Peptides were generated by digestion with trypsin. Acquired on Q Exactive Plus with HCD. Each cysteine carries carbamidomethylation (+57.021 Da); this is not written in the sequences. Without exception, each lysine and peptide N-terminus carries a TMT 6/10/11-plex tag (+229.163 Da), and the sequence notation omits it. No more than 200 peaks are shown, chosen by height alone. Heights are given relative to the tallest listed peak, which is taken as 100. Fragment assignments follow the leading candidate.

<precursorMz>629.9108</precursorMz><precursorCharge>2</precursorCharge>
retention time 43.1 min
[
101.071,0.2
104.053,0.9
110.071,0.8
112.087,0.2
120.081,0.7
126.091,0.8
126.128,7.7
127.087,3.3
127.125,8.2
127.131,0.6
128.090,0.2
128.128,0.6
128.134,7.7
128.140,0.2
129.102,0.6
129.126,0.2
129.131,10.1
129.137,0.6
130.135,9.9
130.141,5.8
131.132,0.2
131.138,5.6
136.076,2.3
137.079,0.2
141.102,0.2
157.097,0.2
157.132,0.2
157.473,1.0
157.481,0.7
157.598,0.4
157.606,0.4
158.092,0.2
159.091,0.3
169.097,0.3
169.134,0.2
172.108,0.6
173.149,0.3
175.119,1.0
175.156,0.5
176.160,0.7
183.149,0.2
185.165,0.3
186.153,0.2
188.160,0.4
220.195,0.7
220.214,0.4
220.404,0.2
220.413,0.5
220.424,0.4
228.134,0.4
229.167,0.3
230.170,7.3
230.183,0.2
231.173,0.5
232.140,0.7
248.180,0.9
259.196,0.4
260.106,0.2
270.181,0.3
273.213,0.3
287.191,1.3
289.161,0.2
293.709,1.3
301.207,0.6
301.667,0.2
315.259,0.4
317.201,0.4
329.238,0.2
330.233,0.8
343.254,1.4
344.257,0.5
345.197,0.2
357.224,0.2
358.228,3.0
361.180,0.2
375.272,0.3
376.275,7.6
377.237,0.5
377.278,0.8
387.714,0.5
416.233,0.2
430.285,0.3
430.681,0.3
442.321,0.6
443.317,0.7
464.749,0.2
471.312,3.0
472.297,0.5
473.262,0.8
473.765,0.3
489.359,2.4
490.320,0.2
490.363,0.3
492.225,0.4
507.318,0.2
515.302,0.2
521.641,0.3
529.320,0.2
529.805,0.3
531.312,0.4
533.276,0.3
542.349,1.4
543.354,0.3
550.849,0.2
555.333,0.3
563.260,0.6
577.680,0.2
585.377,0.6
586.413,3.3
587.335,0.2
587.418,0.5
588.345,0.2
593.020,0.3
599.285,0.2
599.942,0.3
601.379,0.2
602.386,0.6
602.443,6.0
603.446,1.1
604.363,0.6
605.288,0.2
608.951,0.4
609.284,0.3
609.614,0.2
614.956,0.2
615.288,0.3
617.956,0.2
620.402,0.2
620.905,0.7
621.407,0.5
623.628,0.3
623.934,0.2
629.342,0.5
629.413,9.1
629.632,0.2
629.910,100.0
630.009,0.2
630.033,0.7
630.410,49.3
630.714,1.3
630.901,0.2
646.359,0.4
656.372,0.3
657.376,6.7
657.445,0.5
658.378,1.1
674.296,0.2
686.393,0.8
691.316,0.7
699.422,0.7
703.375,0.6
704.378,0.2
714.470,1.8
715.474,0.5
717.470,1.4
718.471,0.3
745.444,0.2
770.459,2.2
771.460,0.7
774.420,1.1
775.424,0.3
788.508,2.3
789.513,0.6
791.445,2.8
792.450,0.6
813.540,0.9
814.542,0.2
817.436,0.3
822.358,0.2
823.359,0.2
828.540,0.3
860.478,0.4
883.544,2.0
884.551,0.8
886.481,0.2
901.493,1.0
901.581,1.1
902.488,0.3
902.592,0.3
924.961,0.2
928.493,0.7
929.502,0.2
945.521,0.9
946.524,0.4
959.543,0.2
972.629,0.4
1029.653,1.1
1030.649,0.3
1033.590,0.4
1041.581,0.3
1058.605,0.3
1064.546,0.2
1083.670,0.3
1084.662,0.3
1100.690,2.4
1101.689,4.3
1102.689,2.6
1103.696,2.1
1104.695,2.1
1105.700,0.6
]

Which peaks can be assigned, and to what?
  376.275 y1+ +K
  489.359 y2+ +I
  602.443 y3+ +L
  717.470 y4+ +D
  788.508 y5+ +A
  972.629 y7+ +AI
  287.191 b1+ +G
  358.228 b2+ +A
  471.312 b3+ +I
  542.349 b4+ +A
  657.376 b5+ +D
  770.459 b6+ +L
  883.544 b7+ +I
  259.196 a1+
  330.233 a2+
  443.317 a3+
  620.905 precursor-H2O++
  629.910 precursor++
  230.170 tag ion
  126.128 reporter
  127.125 reporter
  127.131 reporter
  128.128 reporter
  128.134 reporter
  128.140 reporter
  129.126 reporter
  129.131 reporter
  129.137 reporter
  130.135 reporter
  130.141 reporter
  131.132 reporter
  131.138 reporter
  231.173 tag ion 13C
  377.278 y1+ 13C
  490.363 y2+ 13C
  543.354 b4+ 13C
  603.446 y3+ 13C
  621.407 precursor-H2O++ 13C
  630.410 precursor++ 13C
  658.378 b5+ 13C
  718.471 y4+ 13C
  771.460 b6+ 13C
  789.513 y5+ 13C
  884.551 b7+ 13C

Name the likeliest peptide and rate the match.
#1 GAIADLIK [secure, 99%]
Probably co-isolated: LVEDMPAVTDTGVVGR [z=3] - y1+ 175.119, y2+ 232.140, b2+ 442.321, y6+ 588.345, b4+ 686.393, y7+ 703.375, b5+ 817.436